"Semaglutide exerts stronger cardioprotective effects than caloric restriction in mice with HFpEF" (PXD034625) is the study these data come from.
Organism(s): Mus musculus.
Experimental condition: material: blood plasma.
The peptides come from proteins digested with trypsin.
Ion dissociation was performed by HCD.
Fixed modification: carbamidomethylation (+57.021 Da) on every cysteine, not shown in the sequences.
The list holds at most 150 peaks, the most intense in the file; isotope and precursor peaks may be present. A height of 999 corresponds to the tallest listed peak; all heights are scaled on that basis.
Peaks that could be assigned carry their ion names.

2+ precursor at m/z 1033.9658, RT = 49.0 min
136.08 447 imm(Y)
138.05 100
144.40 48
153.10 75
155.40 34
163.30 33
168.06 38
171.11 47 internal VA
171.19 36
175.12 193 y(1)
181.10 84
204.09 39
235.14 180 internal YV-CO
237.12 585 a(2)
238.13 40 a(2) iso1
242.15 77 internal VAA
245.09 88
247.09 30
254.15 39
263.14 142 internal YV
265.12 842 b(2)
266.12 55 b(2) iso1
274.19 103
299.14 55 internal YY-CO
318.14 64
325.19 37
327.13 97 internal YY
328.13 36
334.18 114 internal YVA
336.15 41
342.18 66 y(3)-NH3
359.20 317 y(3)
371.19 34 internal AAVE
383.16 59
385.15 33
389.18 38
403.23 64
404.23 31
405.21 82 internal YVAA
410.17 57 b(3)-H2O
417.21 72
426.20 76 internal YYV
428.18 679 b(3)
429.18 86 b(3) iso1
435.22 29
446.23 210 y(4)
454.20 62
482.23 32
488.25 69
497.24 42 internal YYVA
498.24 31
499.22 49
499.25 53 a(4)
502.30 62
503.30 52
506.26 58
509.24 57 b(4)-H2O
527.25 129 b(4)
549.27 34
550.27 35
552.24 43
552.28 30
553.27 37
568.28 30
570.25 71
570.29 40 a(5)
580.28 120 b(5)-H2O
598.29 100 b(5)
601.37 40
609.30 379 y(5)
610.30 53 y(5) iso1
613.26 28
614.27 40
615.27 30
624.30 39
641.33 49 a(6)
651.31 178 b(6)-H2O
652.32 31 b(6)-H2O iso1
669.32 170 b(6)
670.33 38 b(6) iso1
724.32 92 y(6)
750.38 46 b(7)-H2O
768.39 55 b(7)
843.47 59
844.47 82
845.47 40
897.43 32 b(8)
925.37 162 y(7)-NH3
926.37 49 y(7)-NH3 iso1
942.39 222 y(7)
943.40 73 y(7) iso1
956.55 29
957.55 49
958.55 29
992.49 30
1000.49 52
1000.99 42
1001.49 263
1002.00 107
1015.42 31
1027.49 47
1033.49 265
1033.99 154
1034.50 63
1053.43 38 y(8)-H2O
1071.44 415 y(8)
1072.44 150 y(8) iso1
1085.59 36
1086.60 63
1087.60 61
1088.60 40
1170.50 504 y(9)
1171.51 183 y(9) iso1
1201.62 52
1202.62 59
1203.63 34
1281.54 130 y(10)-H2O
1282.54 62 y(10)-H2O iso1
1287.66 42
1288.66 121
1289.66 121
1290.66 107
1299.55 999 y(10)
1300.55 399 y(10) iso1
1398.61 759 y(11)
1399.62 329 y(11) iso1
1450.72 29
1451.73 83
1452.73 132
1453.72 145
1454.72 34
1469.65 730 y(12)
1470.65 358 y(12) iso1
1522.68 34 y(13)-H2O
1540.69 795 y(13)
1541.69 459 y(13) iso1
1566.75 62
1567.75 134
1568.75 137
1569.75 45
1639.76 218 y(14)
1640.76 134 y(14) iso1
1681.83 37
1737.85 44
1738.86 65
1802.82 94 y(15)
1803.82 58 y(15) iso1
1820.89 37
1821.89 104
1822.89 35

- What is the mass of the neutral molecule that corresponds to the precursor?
  Evaluating 2 × (m/z − 1.00728) gives 2065.917 Da.

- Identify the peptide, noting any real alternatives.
  TYYVAAVEVEW(diox)DYSPSR
ID confidence: 90%

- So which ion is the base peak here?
  The signal at m/z 1299.55 is annotated y(10): the last 10 residues (EVEWDYSPSR), charge 1+.

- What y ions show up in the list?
  y1, y3, y4, y5, y6, y7, y8, y9, y10, y11, y12, y13, y14 and y15.

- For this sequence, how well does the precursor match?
  theoretical_mz=1033.9707; error=-4.8 ppm.